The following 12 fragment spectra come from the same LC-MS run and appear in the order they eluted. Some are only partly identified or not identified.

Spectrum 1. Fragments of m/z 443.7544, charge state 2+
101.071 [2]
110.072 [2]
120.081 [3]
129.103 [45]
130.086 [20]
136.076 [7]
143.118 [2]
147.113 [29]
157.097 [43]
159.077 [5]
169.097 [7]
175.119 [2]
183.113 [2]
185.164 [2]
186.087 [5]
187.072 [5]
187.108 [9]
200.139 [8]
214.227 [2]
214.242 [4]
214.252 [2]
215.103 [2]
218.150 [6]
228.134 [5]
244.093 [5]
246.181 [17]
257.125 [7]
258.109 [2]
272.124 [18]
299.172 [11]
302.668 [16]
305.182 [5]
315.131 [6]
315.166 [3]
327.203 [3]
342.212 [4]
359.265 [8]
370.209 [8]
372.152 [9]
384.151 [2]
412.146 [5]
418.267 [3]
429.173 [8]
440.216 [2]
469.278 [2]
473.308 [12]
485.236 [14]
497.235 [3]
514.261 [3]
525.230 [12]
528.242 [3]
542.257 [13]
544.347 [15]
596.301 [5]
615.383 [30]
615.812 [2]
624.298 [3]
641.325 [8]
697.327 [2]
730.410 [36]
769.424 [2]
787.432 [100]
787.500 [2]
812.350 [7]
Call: VGDAANIVK
Estimated probability: 0.99
Alternative assignments: -
Modifications: none | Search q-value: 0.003
Fragment assignments:
101.071 [2] unassigned
110.072 [2] unassigned
120.081 [3] unassigned
129.103 [45] a2
130.086 [20] y1-NH3
136.076 [7] unassigned
143.118 [2] unassigned
147.113 [29] y1
157.097 [43] b2
159.077 [5] internal DA-CO
169.097 [7] unassigned
175.119 [2] unassigned
183.113 [2] unassigned
185.164 [2] unassigned
186.087 [5] internal AN
187.072 [5] internal DA
187.108 [9] unassigned
200.139 [8] internal NI-CO
214.227 [2] unassigned
214.242 [4] unassigned
214.252 [2] unassigned
215.103 [2] unassigned
218.150 [6] unassigned
228.134 [5] internal NI
244.093 [5] internal GDA
246.181 [17] y2
257.125 [7] internal AAN
258.109 [2] internal DAA
272.124 [18] b3
299.172 [11] internal ANI
302.668 [16] unassigned
305.182 [5] unassigned
315.131 [6] internal GDAA
315.166 [3] unassigned
327.203 [3] internal NIV
342.212 [4] unassigned
359.265 [8] y3
370.209 [8] internal AANI
372.152 [9] internal DAAN
384.151 [2] unassigned
412.146 [5] unassigned
418.267 [3] unassigned
429.173 [8] unassigned
440.216 [2] unassigned
469.278 [2] unassigned
473.308 [12] y4
485.236 [14] unassigned
497.235 [3] unassigned
514.261 [3] unassigned
525.230 [12] unassigned
528.242 [3] b6
542.257 [13] unassigned
544.347 [15] y5
596.301 [5] unassigned
615.383 [30] y6
615.812 [2] unassigned
624.298 [3] b7-NH3
641.325 [8] b7
697.327 [2] unassigned
730.410 [36] y7
769.424 [2] y8-H2O
787.432 [100] y8
787.500 [2] unassigned
812.350 [7] unassigned

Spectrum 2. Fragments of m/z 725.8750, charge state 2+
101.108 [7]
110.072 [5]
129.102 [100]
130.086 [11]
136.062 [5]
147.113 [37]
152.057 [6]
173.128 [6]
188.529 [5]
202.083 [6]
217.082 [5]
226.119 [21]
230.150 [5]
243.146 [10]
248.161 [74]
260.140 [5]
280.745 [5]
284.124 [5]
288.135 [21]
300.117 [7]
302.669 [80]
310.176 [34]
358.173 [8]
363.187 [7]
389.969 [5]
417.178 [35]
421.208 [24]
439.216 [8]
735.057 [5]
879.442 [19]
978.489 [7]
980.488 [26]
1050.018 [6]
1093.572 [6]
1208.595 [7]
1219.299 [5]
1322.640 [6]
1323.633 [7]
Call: KNDLTGSVSSVDTK
Estimated probability: 0.99
Alternative assignments: -
Modifications: none | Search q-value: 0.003
Fragment assignments:
101.108 [7] a1
110.072 [5] unassigned
129.102 [100] y1-H2O
130.086 [11] y1-NH3
136.062 [5] unassigned
147.113 [37] y1
152.057 [6] unassigned
173.128 [6] unassigned
188.529 [5] unassigned
202.083 [6] unassigned
217.082 [5] unassigned
226.119 [21] b2-NH3
230.150 [5] y2-H2O
243.146 [10] b2
248.161 [74] y2
260.140 [5] unassigned
280.745 [5] unassigned
284.124 [5] unassigned
288.135 [21] unassigned
300.117 [7] unassigned
302.669 [80] unassigned
310.176 [34] unassigned
358.173 [8] b3
363.187 [7] y3
389.969 [5] unassigned
417.178 [35] unassigned
421.208 [24] unassigned
439.216 [8] unassigned
735.057 [5] unassigned
879.442 [19] y9
978.489 [7] unassigned
980.488 [26] y10
1050.018 [6] unassigned
1093.572 [6] y11
1208.595 [7] y12
1219.299 [5] unassigned
1322.640 [6] y13
1323.633 [7] y13 M+1

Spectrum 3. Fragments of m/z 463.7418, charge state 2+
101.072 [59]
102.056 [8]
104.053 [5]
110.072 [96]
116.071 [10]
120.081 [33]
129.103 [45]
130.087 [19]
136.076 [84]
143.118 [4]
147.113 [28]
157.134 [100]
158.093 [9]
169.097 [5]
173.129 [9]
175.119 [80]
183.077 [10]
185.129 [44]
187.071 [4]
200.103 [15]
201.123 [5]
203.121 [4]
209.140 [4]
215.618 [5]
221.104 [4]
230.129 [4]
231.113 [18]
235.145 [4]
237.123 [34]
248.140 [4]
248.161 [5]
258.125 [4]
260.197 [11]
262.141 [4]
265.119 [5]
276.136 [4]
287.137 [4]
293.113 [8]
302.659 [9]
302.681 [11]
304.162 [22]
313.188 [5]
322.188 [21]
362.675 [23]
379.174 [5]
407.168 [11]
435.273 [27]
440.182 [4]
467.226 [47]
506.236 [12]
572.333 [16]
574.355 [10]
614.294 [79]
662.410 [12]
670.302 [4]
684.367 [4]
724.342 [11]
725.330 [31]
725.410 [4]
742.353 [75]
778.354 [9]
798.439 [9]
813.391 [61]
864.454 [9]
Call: LAQFYER
Estimated probability: 0.95
Alternative assignments: -
Modifications: none | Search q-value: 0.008
Fragment assignments:
101.072 [59] Imm-Q
102.056 [8] Imm-E
104.053 [5] unassigned
110.072 [96] unassigned
116.071 [10] unassigned
120.081 [33] Imm-F
129.103 [45] unassigned
130.087 [19] unassigned
136.076 [84] Imm-Y
143.118 [4] unassigned
147.113 [28] unassigned
157.134 [100] a2
158.093 [9] y1-NH3
169.097 [5] unassigned
173.129 [9] unassigned
175.119 [80] y1
183.077 [10] unassigned
185.129 [44] b2
187.071 [4] unassigned
200.103 [15] internal AQ
201.123 [5] unassigned
203.121 [4] unassigned
209.140 [4] unassigned
215.618 [5] unassigned
221.104 [4] unassigned
230.129 [4] unassigned
231.113 [18] unassigned
235.145 [4] unassigned
237.123 [34] unassigned
248.140 [4] internal QF-CO
248.161 [5] unassigned
258.125 [4] unassigned
260.197 [11] unassigned
262.141 [4] unassigned
265.119 [5] internal YE-CO
276.136 [4] internal QF
287.137 [4] y2-NH3
293.113 [8] internal YE
302.659 [9] unassigned
302.681 [11] unassigned
304.162 [22] y2
313.188 [5] b3
322.188 [21] unassigned
362.675 [23] y5-H2O²⁺
379.174 [5] unassigned
407.168 [11] unassigned
435.273 [27] unassigned
440.182 [4] internal FYE
467.226 [47] y3
506.236 [12] unassigned
572.333 [16] unassigned
574.355 [10] unassigned
614.294 [79] y4
662.410 [12] unassigned
670.302 [4] unassigned
684.367 [4] unassigned
724.342 [11] y5-H2O
725.330 [31] y5-NH3
725.410 [4] unassigned
742.353 [75] y5
778.354 [9] unassigned
798.439 [9] unassigned
813.391 [61] y6
864.454 [9] unassigned

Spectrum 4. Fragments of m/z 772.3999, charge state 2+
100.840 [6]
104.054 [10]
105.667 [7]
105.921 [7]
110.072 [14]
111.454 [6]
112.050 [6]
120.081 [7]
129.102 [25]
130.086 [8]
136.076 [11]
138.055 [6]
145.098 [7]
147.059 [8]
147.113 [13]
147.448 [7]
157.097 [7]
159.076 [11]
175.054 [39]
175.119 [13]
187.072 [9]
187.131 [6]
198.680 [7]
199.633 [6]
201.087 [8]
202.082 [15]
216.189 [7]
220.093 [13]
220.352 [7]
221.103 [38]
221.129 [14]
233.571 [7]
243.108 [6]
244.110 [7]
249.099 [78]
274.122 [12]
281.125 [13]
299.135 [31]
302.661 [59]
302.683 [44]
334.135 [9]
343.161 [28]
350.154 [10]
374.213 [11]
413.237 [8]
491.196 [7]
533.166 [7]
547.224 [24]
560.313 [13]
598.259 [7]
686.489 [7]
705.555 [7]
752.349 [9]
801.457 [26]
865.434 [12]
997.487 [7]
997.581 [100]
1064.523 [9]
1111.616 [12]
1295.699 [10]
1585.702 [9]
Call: (-17.03)-QHPSNPVQLSVAQR
Estimated probability: 0.75
Alternative assignments: something else (confidence 0.25)
Fragment assignments:
100.840 [6] unassigned
104.054 [10] unassigned
105.667 [7] unassigned
105.921 [7] unassigned
110.072 [14] Imm-H
111.454 [6] unassigned
112.050 [6] unassigned
120.081 [7] unassigned
129.102 [25] unassigned
130.086 [8] unassigned
136.076 [11] unassigned
138.055 [6] unassigned
145.098 [7] unassigned
147.059 [8] unassigned
147.113 [13] unassigned
147.448 [7] unassigned
157.097 [7] unassigned
159.076 [11] unassigned
175.054 [39] unassigned
175.119 [13] y1
187.072 [9] unassigned
187.131 [6] unassigned
198.680 [7] unassigned
199.633 [6] unassigned
201.087 [8] unassigned
202.082 [15] unassigned
216.189 [7] unassigned
220.093 [13] unassigned
220.352 [7] unassigned
221.103 [38] a2
221.129 [14] unassigned
233.571 [7] unassigned
243.108 [6] unassigned
244.110 [7] unassigned
249.099 [78] b2
274.122 [12] unassigned
281.125 [13] internal PSN-H2O
299.135 [31] internal PSN
302.661 [59] unassigned
302.683 [44] unassigned
334.135 [9] unassigned
343.161 [28] unassigned
350.154 [10] unassigned
374.213 [11] y3
413.237 [8] unassigned
491.196 [7] unassigned
533.166 [7] unassigned
547.224 [24] b5
560.313 [13] y5
598.259 [7] unassigned
686.489 [7] unassigned
705.555 [7] unassigned
752.349 [9] unassigned
801.457 [26] y7
865.434 [12] unassigned
997.487 [7] unassigned
997.581 [100] y9
1064.523 [9] unassigned
1111.616 [12] y10
1295.699 [10] y12
1585.702 [9] unassigned

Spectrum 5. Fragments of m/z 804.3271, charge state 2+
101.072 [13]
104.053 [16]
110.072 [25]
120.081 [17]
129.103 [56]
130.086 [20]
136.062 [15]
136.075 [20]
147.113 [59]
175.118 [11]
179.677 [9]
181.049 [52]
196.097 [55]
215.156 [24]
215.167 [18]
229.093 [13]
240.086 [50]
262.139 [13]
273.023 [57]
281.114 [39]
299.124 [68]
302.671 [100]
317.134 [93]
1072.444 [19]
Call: no confident match

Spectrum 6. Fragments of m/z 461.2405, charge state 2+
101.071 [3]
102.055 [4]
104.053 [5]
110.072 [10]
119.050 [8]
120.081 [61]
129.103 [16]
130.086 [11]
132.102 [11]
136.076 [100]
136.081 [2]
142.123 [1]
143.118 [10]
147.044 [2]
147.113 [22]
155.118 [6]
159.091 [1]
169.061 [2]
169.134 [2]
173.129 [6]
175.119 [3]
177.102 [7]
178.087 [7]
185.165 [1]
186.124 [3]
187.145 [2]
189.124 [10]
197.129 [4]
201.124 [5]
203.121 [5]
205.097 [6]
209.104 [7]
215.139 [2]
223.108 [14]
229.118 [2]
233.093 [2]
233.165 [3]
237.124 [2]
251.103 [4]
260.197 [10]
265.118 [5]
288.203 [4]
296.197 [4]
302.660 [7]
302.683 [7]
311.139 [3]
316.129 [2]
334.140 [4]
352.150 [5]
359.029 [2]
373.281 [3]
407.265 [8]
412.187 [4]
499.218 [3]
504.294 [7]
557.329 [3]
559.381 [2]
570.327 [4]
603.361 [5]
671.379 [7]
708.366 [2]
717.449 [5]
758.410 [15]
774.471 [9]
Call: YSTYFIK
Estimated probability: 0.95
Alternative assignments: -
Modifications: none | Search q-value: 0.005
Fragment assignments:
101.071 [3] unassigned
102.055 [4] unassigned
104.053 [5] unassigned
110.072 [10] unassigned
119.050 [8] unassigned
120.081 [61] Imm-F
129.103 [16] y1-H2O
130.086 [11] y1-NH3
132.102 [11] unassigned
136.076 [100] Imm-Y
136.081 [2] unassigned
142.123 [1] unassigned
143.118 [10] unassigned
147.044 [2] unassigned
147.113 [22] y1
155.118 [6] unassigned
159.091 [1] unassigned
169.061 [2] unassigned
169.134 [2] unassigned
173.129 [6] unassigned
175.119 [3] unassigned
177.102 [7] unassigned
178.087 [7] unassigned
185.165 [1] unassigned
186.124 [3] unassigned
187.145 [2] unassigned
189.124 [10] unassigned
197.129 [4] unassigned
201.124 [5] unassigned
203.121 [5] unassigned
205.097 [6] unassigned
209.104 [7] unassigned
215.139 [2] unassigned
223.108 [14] a2
229.118 [2] unassigned
233.093 [2] b2-H2O
233.165 [3] unassigned
237.124 [2] internal TY-CO
251.103 [4] b2
260.197 [10] y2
265.118 [5] internal TY
288.203 [4] unassigned
296.197 [4] unassigned
302.660 [7] unassigned
302.683 [7] unassigned
311.139 [3] internal YF
316.129 [2] unassigned
334.140 [4] b3-H2O
352.150 [5] b3
359.029 [2] unassigned
373.281 [3] unassigned
407.265 [8] y3
412.187 [4] internal TYF
499.218 [3] internal STYF
504.294 [7] unassigned
557.329 [3] unassigned
559.381 [2] unassigned
570.327 [4] y4
603.361 [5] unassigned
671.379 [7] y5
708.366 [2] unassigned
717.449 [5] unassigned
758.410 [15] y6
774.471 [9] unassigned

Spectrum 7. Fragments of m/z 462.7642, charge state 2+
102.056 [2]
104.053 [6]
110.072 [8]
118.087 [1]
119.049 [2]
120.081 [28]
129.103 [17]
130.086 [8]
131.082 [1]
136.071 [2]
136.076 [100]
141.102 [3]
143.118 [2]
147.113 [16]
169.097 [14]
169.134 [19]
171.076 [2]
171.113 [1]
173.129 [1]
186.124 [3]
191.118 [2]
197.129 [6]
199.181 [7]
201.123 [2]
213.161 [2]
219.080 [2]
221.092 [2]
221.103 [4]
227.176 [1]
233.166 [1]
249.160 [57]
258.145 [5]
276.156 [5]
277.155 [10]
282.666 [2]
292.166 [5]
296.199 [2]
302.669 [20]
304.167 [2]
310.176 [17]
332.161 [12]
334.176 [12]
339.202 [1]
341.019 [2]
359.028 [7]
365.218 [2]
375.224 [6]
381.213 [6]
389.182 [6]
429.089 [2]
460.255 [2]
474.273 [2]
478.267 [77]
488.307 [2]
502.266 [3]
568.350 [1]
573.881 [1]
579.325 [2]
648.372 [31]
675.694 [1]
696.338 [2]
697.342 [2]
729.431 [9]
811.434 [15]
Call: unassigned

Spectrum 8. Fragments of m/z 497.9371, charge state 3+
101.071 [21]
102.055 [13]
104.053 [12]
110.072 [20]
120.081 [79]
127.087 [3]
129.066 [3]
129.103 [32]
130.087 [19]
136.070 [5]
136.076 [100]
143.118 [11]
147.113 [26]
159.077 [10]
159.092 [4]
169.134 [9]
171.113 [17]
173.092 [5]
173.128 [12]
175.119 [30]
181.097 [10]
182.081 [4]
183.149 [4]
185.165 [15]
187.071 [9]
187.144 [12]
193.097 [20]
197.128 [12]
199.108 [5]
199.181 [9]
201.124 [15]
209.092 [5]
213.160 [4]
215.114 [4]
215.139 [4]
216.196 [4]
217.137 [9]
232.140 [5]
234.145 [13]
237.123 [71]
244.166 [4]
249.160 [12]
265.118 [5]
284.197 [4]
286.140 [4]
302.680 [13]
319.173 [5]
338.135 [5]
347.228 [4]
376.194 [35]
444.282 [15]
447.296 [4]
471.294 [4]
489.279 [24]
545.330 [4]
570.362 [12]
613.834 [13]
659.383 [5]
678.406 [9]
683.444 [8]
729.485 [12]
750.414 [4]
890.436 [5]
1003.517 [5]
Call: KGEVNGFTGLLGSGR
Estimated probability: 0.95
Alternative assignments: -
Modifications: none | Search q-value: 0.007
Fragment assignments:
101.071 [21] unassigned
102.055 [13] Imm-E
104.053 [12] unassigned
110.072 [20] unassigned
120.081 [79] Imm-F
127.087 [3] unassigned
129.066 [3] unassigned
129.103 [32] unassigned
130.087 [19] unassigned
136.070 [5] unassigned
136.076 [100] unassigned
143.118 [11] unassigned
147.113 [26] unassigned
159.077 [10] unassigned
159.092 [4] unassigned
169.134 [9] unassigned
171.113 [17] unassigned
173.092 [5] unassigned
173.128 [12] unassigned
175.119 [30] y1
181.097 [10] unassigned
182.081 [4] unassigned
183.149 [4] unassigned
185.165 [15] unassigned
187.071 [9] unassigned
187.144 [12] unassigned
193.097 [20] unassigned
197.128 [12] unassigned
199.108 [5] b4-NH3²⁺
199.181 [9] unassigned
201.124 [15] unassigned
209.092 [5] unassigned
213.160 [4] unassigned
215.114 [4] y2-NH3
215.139 [4] unassigned
216.196 [4] unassigned
217.137 [9] unassigned
232.140 [5] y2
234.145 [13] unassigned
237.123 [71] unassigned
244.166 [4] unassigned
249.160 [12] unassigned
265.118 [5] unassigned
284.197 [4] internal GLL
286.140 [4] internal GEV
302.680 [13] unassigned
319.173 [5] y3
338.135 [5] unassigned
347.228 [4] unassigned
376.194 [35] y4
444.282 [15] unassigned
447.296 [4] unassigned
471.294 [4] unassigned
489.279 [24] y5
545.330 [4] unassigned
570.362 [12] unassigned
613.834 [13] unassigned
659.383 [5] y7
678.406 [9] unassigned
683.444 [8] unassigned
729.485 [12] unassigned
750.414 [4] unassigned
890.436 [5] b9
1003.517 [5] b10

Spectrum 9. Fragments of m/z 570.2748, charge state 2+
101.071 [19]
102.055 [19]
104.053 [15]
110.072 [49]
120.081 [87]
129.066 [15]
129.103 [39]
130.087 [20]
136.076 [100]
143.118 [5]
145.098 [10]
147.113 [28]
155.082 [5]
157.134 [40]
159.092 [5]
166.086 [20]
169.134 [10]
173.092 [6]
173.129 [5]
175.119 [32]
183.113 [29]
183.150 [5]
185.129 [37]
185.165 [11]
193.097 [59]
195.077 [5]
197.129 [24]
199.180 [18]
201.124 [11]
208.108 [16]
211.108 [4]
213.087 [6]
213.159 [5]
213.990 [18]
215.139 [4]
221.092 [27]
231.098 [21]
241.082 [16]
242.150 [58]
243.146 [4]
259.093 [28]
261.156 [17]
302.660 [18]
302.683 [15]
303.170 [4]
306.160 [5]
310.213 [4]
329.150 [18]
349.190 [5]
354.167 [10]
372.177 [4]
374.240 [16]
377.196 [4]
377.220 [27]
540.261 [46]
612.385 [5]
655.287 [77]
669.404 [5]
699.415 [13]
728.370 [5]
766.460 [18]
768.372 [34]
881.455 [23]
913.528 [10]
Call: EELIDYAMR
Estimated probability: 0.99
Alternative assignments: -
Modifications: none | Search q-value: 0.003
Fragment assignments:
101.071 [19] unassigned
102.055 [19] a1
104.053 [15] Imm-M
110.072 [49] unassigned
120.081 [87] unassigned
129.066 [15] unassigned
129.103 [39] unassigned
130.087 [20] unassigned
136.076 [100] Imm-Y
143.118 [5] unassigned
145.098 [10] unassigned
147.113 [28] unassigned
155.082 [5] unassigned
157.134 [40] unassigned
159.092 [5] unassigned
166.086 [20] unassigned
169.134 [10] unassigned
173.092 [6] unassigned
173.129 [5] unassigned
175.119 [32] y1
183.113 [29] unassigned
183.150 [5] unassigned
185.129 [37] unassigned
185.165 [11] unassigned
193.097 [59] unassigned
195.077 [5] unassigned
197.129 [24] unassigned
199.180 [18] unassigned
201.124 [11] unassigned
208.108 [16] unassigned
211.108 [4] unassigned
213.087 [6] unassigned
213.159 [5] unassigned
213.990 [18] unassigned
215.139 [4] unassigned
221.092 [27] unassigned
231.098 [21] a2
241.082 [16] b2-H2O
242.150 [58] unassigned
243.146 [4] unassigned
259.093 [28] b2
261.156 [17] unassigned
302.660 [18] unassigned
302.683 [15] unassigned
303.170 [4] unassigned
306.160 [5] y2
310.213 [4] unassigned
329.150 [18] unassigned
349.190 [5] unassigned
354.167 [10] b3-H2O
372.177 [4] b3
374.240 [16] unassigned
377.196 [4] y3
377.220 [27] unassigned
540.261 [46] y4
612.385 [5] unassigned
655.287 [77] y5
669.404 [5] unassigned
699.415 [13] unassigned
728.370 [5] unassigned
766.460 [18] unassigned
768.372 [34] y6
881.455 [23] y7
913.528 [10] unassigned

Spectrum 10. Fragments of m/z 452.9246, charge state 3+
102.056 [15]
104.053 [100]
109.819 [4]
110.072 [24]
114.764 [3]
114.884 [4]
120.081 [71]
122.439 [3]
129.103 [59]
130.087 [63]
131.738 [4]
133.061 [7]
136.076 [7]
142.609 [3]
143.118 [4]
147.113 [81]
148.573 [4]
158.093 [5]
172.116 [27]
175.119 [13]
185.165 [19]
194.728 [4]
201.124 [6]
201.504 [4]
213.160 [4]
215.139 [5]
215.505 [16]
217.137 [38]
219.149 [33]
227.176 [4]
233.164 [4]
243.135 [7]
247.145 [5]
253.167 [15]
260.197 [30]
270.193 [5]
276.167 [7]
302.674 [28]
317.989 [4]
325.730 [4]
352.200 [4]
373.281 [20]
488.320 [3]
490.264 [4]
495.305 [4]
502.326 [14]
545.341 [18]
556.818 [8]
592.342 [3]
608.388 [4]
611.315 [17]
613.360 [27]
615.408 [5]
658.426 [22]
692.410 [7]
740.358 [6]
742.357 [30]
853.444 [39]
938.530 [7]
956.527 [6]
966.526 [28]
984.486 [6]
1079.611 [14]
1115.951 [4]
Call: MLRPEDLELLK
Estimated probability: 0.99
Alternative assignments: -
Modifications: none | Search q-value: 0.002
Fragment assignments:
102.056 [15] Imm-E
104.053 [100] Imm-M
109.819 [4] unassigned
110.072 [24] unassigned
114.764 [3] unassigned
114.884 [4] unassigned
120.081 [71] unassigned
122.439 [3] unassigned
129.103 [59] y1-H2O
130.087 [63] y1-NH3
131.738 [4] unassigned
133.061 [7] unassigned
136.076 [7] unassigned
142.609 [3] unassigned
143.118 [4] unassigned
147.113 [81] y1
148.573 [4] unassigned
158.093 [5] unassigned
172.116 [27] unassigned
175.119 [13] unassigned
185.165 [19] unassigned
194.728 [4] unassigned
201.124 [6] b3²⁺
201.504 [4] unassigned
213.160 [4] unassigned
215.139 [5] internal LE-CO
215.505 [16] unassigned
217.137 [38] a2
219.149 [33] unassigned
227.176 [4] internal LL
233.164 [4] unassigned
243.135 [7] internal LE
247.145 [5] unassigned
253.167 [15] unassigned
260.197 [30] y2
270.193 [5] internal LR
276.167 [7] unassigned
302.674 [28] unassigned
317.989 [4] unassigned
325.730 [4] unassigned
352.200 [4] unassigned
373.281 [20] y3
488.320 [3] unassigned
490.264 [4] unassigned
495.305 [4] unassigned
502.326 [14] y4
545.341 [18] unassigned
556.818 [8] y9²⁺
592.342 [3] unassigned
608.388 [4] unassigned
611.315 [17] unassigned
613.360 [27] y10²⁺
615.408 [5] y5
658.426 [22] unassigned
692.410 [7] unassigned
740.358 [6] unassigned
742.357 [30] b6
853.444 [39] unassigned
938.530 [7] y8-H2O
956.527 [6] y8
966.526 [28] unassigned
984.486 [6] b8
1079.611 [14] unassigned
1115.951 [4] unassigned

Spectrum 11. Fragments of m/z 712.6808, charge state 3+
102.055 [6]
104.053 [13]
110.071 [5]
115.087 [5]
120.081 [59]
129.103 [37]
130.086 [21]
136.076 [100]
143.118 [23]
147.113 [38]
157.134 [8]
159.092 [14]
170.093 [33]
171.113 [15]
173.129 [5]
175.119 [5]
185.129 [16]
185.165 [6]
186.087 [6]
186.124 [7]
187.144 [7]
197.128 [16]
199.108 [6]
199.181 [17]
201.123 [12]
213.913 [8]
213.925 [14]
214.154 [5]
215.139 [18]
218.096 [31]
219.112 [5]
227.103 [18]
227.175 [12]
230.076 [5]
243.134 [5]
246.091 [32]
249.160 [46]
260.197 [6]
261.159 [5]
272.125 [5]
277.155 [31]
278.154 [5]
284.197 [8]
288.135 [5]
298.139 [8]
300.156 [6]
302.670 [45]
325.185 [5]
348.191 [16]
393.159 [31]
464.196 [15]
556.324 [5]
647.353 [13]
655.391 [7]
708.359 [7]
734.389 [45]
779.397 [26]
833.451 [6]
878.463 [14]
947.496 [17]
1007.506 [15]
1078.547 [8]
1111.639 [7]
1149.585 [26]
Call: NMFAVGSNPEAANVSGVNVMK
Estimated probability: 0.90
Alternative assignments: -
Modifications: none | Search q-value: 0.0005
Fragment assignments:
102.055 [6] Imm-E
104.053 [13] Imm-M
110.071 [5] unassigned
115.087 [5] unassigned
120.081 [59] Imm-F
129.103 [37] y1-H2O
130.086 [21] y1-NH3
136.076 [100] unassigned
143.118 [23] unassigned
147.113 [38] y1
157.134 [8] unassigned
159.092 [14] unassigned
170.093 [33] unassigned
171.113 [15] unassigned
173.129 [5] unassigned
175.119 [5] unassigned
185.129 [16] unassigned
185.165 [6] unassigned
186.087 [6] unassigned
186.124 [7] unassigned
187.144 [7] unassigned
197.128 [16] unassigned
199.108 [6] unassigned
199.181 [17] unassigned
201.123 [12] unassigned
213.913 [8] unassigned
213.925 [14] unassigned
214.154 [5] unassigned
215.139 [18] unassigned
218.096 [31] a2
219.112 [5] unassigned
227.103 [18] unassigned
227.175 [12] unassigned
230.076 [5] unassigned
243.134 [5] unassigned
246.091 [32] b2
249.160 [46] unassigned
260.197 [6] unassigned
261.159 [5] unassigned
272.125 [5] internal EAA
277.155 [31] unassigned
278.154 [5] y2
284.197 [8] unassigned
288.135 [5] unassigned
298.139 [8] internal PEA
300.156 [6] unassigned
302.670 [45] unassigned
325.185 [5] unassigned
348.191 [16] unassigned
393.159 [31] b3
464.196 [15] b4
556.324 [5] unassigned
647.353 [13] y6
655.391 [7] unassigned
708.359 [7] unassigned
734.389 [45] y7
779.397 [26] unassigned
833.451 [6] y8
878.463 [14] unassigned
947.496 [17] y9
1007.506 [15] unassigned
1078.547 [8] unassigned
1111.639 [7] unassigned
1149.585 [26] unassigned

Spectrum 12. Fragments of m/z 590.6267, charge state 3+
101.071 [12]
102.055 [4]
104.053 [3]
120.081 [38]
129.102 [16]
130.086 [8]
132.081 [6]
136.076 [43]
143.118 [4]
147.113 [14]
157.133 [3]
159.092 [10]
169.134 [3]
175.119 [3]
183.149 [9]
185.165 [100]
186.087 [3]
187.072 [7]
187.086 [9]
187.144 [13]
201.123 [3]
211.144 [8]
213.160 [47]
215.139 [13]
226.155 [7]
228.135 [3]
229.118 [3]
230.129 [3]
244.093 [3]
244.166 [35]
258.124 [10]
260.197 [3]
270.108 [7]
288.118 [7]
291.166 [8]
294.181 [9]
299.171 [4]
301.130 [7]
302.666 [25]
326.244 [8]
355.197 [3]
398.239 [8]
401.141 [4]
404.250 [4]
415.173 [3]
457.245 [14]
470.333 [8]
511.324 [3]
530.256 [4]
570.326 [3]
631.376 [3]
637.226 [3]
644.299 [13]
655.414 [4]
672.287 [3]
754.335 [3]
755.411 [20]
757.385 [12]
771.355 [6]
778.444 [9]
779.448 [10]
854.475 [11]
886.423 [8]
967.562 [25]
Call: AWNWNVIEINGNDPK
Estimated probability: 0.99
Alternative assignments: -
Modifications: none | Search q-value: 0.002
Fragment assignments:
101.071 [12] unassigned
102.055 [4] Imm-E
104.053 [3] unassigned
120.081 [38] unassigned
129.102 [16] y1-H2O
130.086 [8] y1-NH3
132.081 [6] unassigned
136.076 [43] unassigned
143.118 [4] unassigned
147.113 [14] y1
157.133 [3] unassigned
159.092 [10] Imm-W
169.134 [3] unassigned
175.119 [3] unassigned
183.149 [9] unassigned
185.165 [100] unassigned
186.087 [3] unassigned
187.072 [7] unassigned
187.086 [9] unassigned
187.144 [13] unassigned
201.123 [3] unassigned
211.144 [8] unassigned
213.160 [47] unassigned
215.139 [13] unassigned
226.155 [7] y2-H2O
228.135 [3] unassigned
229.118 [3] unassigned
230.129 [3] a2
244.093 [3] unassigned
244.166 [35] y2
258.124 [10] b2
260.197 [3] unassigned
270.108 [7] unassigned
288.118 [7] unassigned
291.166 [8] unassigned
294.181 [9] unassigned
299.171 [4] unassigned
301.130 [7] unassigned
302.666 [25] unassigned
326.244 [8] unassigned
355.197 [3] unassigned
398.239 [8] unassigned
401.141 [4] unassigned
404.250 [4] unassigned
415.173 [3] unassigned
457.245 [14] unassigned
470.333 [8] unassigned
511.324 [3] unassigned
530.256 [4] y5
570.326 [3] unassigned
631.376 [3] unassigned
637.226 [3] unassigned
644.299 [13] y6
655.414 [4] unassigned
672.287 [3] b5
754.335 [3] b6-NH3
755.411 [20] unassigned
757.385 [12] y7
771.355 [6] b6
778.444 [9] unassigned
779.448 [10] unassigned
854.475 [11] unassigned
886.423 [8] y8
967.562 [25] unassigned

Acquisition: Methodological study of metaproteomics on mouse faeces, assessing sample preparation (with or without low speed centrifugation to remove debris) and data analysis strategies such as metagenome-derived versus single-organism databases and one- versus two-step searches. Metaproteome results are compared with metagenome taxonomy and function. The sample: organism: mouse gut metagenome; material: faeces. Digest: trypsin. Data were collected with HCD fragmentation on Q Exactive HF.